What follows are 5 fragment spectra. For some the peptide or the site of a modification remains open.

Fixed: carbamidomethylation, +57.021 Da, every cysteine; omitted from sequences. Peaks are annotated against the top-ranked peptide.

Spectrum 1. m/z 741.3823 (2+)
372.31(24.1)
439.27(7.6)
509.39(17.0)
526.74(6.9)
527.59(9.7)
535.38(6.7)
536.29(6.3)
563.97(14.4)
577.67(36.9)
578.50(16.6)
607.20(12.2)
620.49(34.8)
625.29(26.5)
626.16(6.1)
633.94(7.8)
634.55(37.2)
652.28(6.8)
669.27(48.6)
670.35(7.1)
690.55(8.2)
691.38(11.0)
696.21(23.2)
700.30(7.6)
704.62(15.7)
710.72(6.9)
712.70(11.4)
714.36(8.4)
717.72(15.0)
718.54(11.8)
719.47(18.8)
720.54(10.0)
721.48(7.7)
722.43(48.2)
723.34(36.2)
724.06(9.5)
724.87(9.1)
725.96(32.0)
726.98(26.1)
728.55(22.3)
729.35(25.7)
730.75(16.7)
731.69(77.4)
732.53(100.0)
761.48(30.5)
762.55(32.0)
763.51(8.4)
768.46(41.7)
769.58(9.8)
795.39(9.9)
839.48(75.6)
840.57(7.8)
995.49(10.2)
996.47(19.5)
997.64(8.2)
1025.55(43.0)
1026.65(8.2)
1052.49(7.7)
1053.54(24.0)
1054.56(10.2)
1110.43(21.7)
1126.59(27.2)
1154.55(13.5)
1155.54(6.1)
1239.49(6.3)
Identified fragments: 372.31 y4, 509.39 y5 +H, 669.27 y6 +C, 768.46 y7 +V, 839.48 y8 +A, 1025.55 y9 +W, 1126.59 y10 +T, 563.97 y10 2+, 620.49 y11 2+ +L, 714.36 b6, 652.28 y6-NH3, 439.27 b4-H2O, 625.29 b5-H2O, 795.39 b7-H2O, 732.53 precursor-H2O 2+, 626.16 b5-H2O isotope, 670.35 y6 isotope, 769.58 y7 isotope, 840.57 y8 isotope, 1026.65 y9 isotope
Leading candidate: EILTWAVCHPGAK, near certain

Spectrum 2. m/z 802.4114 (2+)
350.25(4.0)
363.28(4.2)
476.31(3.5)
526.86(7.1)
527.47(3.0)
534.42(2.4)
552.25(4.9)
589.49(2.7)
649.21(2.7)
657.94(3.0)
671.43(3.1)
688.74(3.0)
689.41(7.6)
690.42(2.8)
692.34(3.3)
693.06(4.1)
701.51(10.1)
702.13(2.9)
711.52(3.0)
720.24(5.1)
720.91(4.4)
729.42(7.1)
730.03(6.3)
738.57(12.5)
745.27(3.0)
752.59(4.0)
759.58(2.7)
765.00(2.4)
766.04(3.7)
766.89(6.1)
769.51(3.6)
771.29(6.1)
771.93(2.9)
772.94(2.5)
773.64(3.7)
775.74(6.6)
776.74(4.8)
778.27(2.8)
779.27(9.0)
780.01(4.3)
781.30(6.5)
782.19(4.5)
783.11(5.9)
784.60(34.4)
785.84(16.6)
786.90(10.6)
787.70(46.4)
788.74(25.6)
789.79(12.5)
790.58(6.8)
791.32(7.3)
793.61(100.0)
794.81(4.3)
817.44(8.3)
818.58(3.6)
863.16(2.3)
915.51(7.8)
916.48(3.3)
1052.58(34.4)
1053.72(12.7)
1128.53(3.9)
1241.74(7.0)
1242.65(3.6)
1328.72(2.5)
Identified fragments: 363.28 y3 +SEK, 476.31 y4 +L, 589.49 y5 +L, 787.70 y7 +PT, 915.51 y8 +K, 1052.58 y9 +H, 701.51 y12 2+ +SFD, 552.25 b5, 689.41 b6 +H, 817.44 b7 +K, 1128.53 b10 +PTL, 1241.74 b11 +L, 1328.72 b12 +S, 769.51 y7-H2O, 534.42 b5-H2O, 671.43 b6-H2O, 793.61 precursor-H2O 2+, 788.74 y7 isotope, 818.58 b7 isotope, 916.48 y8 isotope, 1053.72 y9 isotope, 1242.65 b11 isotope
Leading candidate: AMSFDHKPTLLSEK, near certain

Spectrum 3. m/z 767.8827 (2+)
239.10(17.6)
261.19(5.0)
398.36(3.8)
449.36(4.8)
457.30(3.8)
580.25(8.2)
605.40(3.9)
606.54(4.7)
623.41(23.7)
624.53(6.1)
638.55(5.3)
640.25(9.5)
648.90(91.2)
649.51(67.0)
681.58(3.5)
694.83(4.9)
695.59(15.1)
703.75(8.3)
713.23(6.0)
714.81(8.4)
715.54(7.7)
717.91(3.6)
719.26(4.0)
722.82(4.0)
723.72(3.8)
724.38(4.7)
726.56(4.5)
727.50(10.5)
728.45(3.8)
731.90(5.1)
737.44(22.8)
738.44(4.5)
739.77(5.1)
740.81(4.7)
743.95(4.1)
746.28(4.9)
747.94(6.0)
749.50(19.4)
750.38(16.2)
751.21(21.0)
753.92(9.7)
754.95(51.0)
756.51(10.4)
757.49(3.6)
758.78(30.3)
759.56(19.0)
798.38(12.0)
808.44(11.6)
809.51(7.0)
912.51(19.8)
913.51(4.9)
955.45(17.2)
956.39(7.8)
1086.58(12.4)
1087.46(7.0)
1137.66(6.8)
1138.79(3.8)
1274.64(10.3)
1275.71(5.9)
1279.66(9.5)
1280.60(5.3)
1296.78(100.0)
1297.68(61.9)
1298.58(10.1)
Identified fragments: 261.19 y2 +NK, 398.36 y3 +H, 623.41 y5 +PQ, 737.44 y6 +N, 808.44 y7 +A, 955.45 y8 +F, 1086.58 y9 +M, 1296.78 y11 +PL, 648.90 y11 2+, 239.10 b2 +TH, 449.36 b4 +PL, 580.25 b5 +M, 727.50 b6 +F, 798.38 b7 +A, 912.51 b8 +N, 1137.66 b10 +PQ, 1274.64 b11 +H, 605.40 y5-H2O, 1279.66 y11-NH3, 758.78 precursor-H2O 2+, 624.53 y5 isotope, 728.45 b6 isotope, 738.44 y6 isotope, 809.51 y7 isotope, 913.51 b8 isotope, 956.39 y8 isotope, 1087.46 y9 isotope, 1138.79 b10 isotope, 1275.71 b11 isotope, 1280.60 y11-NH3 isotope, 1297.68 y11 isotope
Leading candidate: THPLMFANPQHNK, near certain

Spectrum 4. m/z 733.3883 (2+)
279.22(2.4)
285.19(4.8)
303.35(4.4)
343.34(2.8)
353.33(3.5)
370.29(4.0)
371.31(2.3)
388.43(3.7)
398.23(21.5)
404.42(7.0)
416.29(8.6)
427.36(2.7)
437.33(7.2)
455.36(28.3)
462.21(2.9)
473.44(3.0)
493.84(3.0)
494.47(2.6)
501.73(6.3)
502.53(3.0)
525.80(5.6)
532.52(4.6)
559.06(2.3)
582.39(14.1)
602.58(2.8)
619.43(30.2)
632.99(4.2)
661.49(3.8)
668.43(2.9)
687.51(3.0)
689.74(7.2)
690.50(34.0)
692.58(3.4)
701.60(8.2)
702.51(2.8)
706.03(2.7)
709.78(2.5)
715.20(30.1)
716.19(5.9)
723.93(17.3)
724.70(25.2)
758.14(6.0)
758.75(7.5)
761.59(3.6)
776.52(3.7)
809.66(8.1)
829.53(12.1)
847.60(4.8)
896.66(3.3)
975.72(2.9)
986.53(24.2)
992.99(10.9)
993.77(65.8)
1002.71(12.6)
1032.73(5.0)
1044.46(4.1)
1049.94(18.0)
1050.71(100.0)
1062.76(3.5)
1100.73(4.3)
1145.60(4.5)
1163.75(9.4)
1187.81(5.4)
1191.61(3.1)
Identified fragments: none made
Leading candidate: no confident match

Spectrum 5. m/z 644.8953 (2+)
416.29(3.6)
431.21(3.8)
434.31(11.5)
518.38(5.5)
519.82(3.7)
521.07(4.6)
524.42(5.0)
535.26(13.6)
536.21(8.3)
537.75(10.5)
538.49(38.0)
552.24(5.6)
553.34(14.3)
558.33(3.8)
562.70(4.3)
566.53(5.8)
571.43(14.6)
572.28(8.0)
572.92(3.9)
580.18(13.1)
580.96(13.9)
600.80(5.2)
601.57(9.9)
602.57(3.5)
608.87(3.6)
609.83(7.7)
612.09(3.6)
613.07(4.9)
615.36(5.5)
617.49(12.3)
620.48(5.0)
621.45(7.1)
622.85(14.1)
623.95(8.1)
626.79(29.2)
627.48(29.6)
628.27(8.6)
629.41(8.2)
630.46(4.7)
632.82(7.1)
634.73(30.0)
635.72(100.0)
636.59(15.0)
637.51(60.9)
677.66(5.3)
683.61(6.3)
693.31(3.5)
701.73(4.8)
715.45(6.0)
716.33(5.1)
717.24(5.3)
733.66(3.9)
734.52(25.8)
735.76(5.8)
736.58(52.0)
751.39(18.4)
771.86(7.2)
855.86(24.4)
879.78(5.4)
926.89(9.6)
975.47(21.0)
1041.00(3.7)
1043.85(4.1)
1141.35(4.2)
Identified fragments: none made
Leading candidate: unassigned

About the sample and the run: Biological source: Saccharomyces cerevisiae. Protease for the digest: trypsin. For these measurements the instrument was LTQ Orbitrap. Fragments were measured at unit resolution, so match them within 0.5 m/z.